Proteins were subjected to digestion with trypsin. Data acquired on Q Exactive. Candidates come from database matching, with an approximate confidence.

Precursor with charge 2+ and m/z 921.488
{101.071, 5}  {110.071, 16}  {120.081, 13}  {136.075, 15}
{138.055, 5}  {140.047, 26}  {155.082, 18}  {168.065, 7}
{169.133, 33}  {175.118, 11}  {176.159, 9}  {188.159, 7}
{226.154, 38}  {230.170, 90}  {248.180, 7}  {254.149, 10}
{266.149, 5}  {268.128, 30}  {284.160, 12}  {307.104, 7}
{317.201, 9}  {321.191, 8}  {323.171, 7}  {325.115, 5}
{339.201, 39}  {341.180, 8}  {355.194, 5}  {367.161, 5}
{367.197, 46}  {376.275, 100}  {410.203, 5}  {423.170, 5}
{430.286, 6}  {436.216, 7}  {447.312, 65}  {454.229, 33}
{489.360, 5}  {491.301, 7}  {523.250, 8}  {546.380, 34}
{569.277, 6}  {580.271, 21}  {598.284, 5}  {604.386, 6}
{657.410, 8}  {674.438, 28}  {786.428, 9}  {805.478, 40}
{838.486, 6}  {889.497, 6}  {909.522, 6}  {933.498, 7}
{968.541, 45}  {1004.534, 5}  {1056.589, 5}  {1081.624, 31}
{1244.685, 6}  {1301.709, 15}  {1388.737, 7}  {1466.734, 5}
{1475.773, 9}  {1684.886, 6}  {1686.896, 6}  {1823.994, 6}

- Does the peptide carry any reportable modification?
  Yes. Present: acetylation on the N-terminus and a TMT 6/10/11-plex tag on K15.

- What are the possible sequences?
  [Acetyl]-AGPVSSGYLYMQVAK[TMT6plex] - almost certain, 99%

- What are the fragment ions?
  - 101.071: immonium Q
- 136.075: immonium Y
- 155.082: internal-GP
- 230.170: tag ion
- 254.149: internal-GPV
- 266.149: internal-PVS-H2O
- 268.128: b3
- 284.160: internal-PVS
- 339.201: a4
- 341.180: internal-GPVS
- 367.197: b4
- 376.275: y1
- 423.170: internal-YMQ
- 430.286: y2-NH3
- 436.216: b5-H2O
- 447.312: y2
- 454.229: b5
- 523.250: b6-H2O
- 546.380: y3
- 580.271: b7-H2O
- 598.284: b7
- 657.410: y4-NH3
- 674.438: y4
- 805.478: y5
- 968.541: y6
- 1081.624: y7
- 1244.685: y8
- 1301.709: y9
- 1388.737: y10
- 1475.773: y11

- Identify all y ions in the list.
  y1, y2, y3, y4, y5, y6, y7, y8, y9, y10 and y11.

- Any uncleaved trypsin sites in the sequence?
  Zero.

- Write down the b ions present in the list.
  b3, b4, b5 and b7.